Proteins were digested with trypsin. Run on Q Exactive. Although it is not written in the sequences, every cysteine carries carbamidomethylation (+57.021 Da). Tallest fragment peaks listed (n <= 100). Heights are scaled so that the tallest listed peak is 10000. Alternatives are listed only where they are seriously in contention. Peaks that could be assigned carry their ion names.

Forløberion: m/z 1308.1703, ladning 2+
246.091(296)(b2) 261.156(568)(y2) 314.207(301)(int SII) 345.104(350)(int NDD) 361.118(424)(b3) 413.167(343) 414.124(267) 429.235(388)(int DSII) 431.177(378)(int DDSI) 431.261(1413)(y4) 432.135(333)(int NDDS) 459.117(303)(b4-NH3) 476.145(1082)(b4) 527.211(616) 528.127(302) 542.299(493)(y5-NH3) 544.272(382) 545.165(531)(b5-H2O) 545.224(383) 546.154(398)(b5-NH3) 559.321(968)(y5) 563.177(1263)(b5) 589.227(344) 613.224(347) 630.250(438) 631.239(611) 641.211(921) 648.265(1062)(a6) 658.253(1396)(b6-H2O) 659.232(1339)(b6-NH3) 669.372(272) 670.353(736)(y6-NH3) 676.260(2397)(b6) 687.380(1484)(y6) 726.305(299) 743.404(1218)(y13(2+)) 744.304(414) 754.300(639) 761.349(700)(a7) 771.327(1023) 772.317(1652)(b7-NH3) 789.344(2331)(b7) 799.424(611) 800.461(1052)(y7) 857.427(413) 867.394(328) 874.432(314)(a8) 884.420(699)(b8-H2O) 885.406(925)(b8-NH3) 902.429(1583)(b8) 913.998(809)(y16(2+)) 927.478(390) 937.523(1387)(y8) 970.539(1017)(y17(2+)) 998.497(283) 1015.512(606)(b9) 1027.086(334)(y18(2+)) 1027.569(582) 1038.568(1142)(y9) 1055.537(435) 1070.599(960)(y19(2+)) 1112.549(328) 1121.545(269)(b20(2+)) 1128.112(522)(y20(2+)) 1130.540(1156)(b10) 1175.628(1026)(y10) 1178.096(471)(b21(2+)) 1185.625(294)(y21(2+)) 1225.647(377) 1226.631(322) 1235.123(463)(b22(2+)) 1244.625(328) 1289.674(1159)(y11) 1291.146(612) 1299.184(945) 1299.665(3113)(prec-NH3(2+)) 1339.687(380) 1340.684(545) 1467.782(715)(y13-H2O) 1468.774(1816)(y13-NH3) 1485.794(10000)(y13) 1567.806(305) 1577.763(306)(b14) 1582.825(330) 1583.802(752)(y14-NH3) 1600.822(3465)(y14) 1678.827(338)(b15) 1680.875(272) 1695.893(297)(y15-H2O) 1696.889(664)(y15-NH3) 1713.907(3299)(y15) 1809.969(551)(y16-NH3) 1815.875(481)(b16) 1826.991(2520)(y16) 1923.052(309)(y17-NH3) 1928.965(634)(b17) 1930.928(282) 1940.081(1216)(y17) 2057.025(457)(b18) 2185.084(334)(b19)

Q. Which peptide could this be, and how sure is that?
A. MNDDSIIILDPVNHTHIQQGLNK (prob. 0.99)

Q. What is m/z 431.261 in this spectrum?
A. The ion at m/z 431.261 is y4, corresponding to the last 4 residues (GLNK), charge 1+.